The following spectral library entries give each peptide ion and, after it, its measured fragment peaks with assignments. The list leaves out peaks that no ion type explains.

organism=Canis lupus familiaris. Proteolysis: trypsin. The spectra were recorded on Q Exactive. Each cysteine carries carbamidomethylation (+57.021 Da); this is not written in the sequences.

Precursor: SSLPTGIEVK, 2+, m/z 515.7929
-----
mass=856.51, height=0.03 (y8)
mass=743.43, height=1.00 (y7)
mass=725.42, height=0.05 (y7-H2O)
mass=656.35, height=0.03 (b7)
mass=646.37, height=0.17 (y6)
mass=597.33, height=0.12 (PTGIEV internal)
mass=545.32, height=0.16 (y5)
mass=498.26, height=0.21 (PTGIE internal)
mass=428.76, height=0.03 (y8²⁺)
mass=375.22, height=0.06 (y3)
mass=372.22, height=0.32 (y7²⁺)
mass=357.21, height=0.04 (y3-H2O)
mass=270.15, height=0.20 (b3-H2O)
mass=246.18, height=0.16 (y2)
mass=243.13, height=0.04 (IE internal)
mass=215.14, height=0.13 (IE-CO internal)
mass=199.11, height=0.04 (PT internal)
mass=175.07, height=0.16 (b2)
mass=171.11, height=0.10 (GI internal)
mass=157.06, height=0.05 (b2-H2O)
mass=147.11, height=0.11 (y1)
mass=147.08, height=0.03 (a2)
mass=143.12, height=0.04 (GI-CO internal)
mass=129.10, height=0.03 (y1-H2O)
-----
Probability correct: 0.99

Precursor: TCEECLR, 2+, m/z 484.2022
-----
mass=866.35, height=0.08 (y6)
mass=706.32, height=1.00 (y5)
mass=688.32, height=0.14 (y5-H2O)
mass=577.28, height=0.49 (y4)
mass=559.27, height=0.13 (y4-H2O)
mass=448.23, height=0.24 (y3)
mass=433.68, height=0.14 (y6²⁺)
mass=424.67, height=0.05 (y6-H2O²⁺)
mass=262.08, height=0.23 (b2)
mass=234.09, height=0.07 (a2)
mass=175.12, height=0.27 (y1)
mass=133.04, height=0.13 (imm C(cam))
-----
Probability correct: 0.99